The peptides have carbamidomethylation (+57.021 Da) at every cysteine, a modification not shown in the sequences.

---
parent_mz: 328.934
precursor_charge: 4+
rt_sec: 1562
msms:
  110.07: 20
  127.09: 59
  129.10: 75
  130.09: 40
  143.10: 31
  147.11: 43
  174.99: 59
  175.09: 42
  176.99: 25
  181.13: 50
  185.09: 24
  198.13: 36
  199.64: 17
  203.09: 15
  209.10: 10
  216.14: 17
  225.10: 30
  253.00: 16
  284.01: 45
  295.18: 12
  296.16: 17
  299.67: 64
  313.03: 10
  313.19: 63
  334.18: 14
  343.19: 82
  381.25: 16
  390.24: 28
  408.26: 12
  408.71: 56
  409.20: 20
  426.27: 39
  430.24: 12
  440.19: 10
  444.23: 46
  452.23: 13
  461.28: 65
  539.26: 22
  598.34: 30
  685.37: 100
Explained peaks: 147.11 is y1 +K, 390.24 is y4 +SGV, 461.28 is y5 +A, 598.34 is y6 +H, 299.67 is y6^2, 685.37 is y7 +S, 343.19 is y7^2, 408.71 is y8^2 +M, 444.23 is y9^2 +A, 334.18 is y10^3 +L, 216.14 is b2 +KS, 313.19 is b3 +P, 426.27 is b4 +L, 129.10 is y1-H2O, 130.09 is y1-NH3, 198.13 is b2-H2O, 295.18 is b3-H2O, 296.16 is b3-NH3, 408.26 is b4-H2O, 175.09 is int(AM-CO), 185.09 is int(SP), 203.09 is int(AM), 209.10 is int(HA), 225.10 is int(SH), 110.07 is immonium H
Potential peptides:
1. KSPLAMSHASGVK [very high]
Matched intensity: 71% | Cleavages seen: 9 of 12 | From protein: Lysine-rich nucleolar protein 1 (KNOP1, Q1ED39) | Position in protein: 118-130 | Protein's organism: Homo sapiens | Precursor neutral mass: 1311.707 Da | Stretches of unproven order: K1-S2, S10-V12

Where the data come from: In terms of species, the sample is from Homo sapiens. Protease used: trypsin. Method used for fragmentation: HCD.